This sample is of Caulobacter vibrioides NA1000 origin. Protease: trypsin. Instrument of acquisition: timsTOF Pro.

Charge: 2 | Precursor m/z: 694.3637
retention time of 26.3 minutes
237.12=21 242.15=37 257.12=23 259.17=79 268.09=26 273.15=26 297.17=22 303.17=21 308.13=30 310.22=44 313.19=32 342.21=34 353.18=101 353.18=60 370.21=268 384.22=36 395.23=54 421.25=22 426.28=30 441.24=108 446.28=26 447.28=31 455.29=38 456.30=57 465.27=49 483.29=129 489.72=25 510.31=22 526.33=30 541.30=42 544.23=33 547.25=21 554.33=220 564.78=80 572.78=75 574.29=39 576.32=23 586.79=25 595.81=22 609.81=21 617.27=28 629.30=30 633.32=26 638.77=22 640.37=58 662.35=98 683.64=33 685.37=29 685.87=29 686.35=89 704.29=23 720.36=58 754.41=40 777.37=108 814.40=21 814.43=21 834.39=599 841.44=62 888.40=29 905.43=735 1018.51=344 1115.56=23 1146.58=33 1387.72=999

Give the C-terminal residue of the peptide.
The residue is arginine (R).

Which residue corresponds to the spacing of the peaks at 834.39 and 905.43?
Observed 71.04, residue mass 71.04, matched to alanine (A).

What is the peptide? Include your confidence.
IGAQIAGDSESLAR
Assignment confidence: near certain
Competing matches: none found

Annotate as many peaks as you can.
446.28 is y4, 662.35 is y6, 777.37 is y7, 834.39 is y8, 905.43 is y9, 1018.51 is y10, 1146.58 is y11, 242.15 is b3, 370.21 is b4, 483.29 is b5, 554.33 is b6, 342.21 is y3-17, 888.40 is y9-17, 564.78 is y11-18^2, 629.30 is y13-17^2, 353.18 is b4-17, 455.29 is a5, 685.37 is p-18^2, 1387.72 is p, 257.12 is int. GAQ, 313.19 is int. AQI, 685.87 is p-18^2+i

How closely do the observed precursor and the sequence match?
Referenced to the computed m/z of 694.3624, the error is +1.8 ppm.

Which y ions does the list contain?
y4, y6, y7, y8, y9, y10 and y11.